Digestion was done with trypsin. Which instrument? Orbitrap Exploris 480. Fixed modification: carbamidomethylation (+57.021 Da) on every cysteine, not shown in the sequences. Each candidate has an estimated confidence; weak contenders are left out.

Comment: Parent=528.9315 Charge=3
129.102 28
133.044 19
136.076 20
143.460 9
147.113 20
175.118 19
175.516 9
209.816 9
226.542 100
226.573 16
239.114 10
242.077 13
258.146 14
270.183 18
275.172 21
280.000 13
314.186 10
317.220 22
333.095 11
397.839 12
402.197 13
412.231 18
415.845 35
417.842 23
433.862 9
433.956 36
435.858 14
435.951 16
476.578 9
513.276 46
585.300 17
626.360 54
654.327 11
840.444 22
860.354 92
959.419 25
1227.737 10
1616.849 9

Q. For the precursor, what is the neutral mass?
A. That works out to 1583.773 Da: (m/z − 1.00728) × 3.

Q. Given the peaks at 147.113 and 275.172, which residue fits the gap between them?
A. The separation is 128.059, consistent with glutamine (Q) at residue mass 128.059.

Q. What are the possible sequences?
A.
1) EREIGCDVLTHQK (confidence 99%)

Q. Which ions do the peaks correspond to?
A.
y(1): 147.113
y(2): 275.172
y(3): 412.231
y(4): 513.276
y(5): 626.360
y(7): 840.444
b(5): 585.300
b(7): 860.354
b(8): 959.419
y(1)-18: 129.102
y(2)-17: 258.146
Imm-C(cam): 133.044

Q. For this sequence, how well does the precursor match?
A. The calculated m/z comes out at 528.9315, for an error of +0.1 ppm.

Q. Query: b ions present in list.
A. b5, b7 and b8.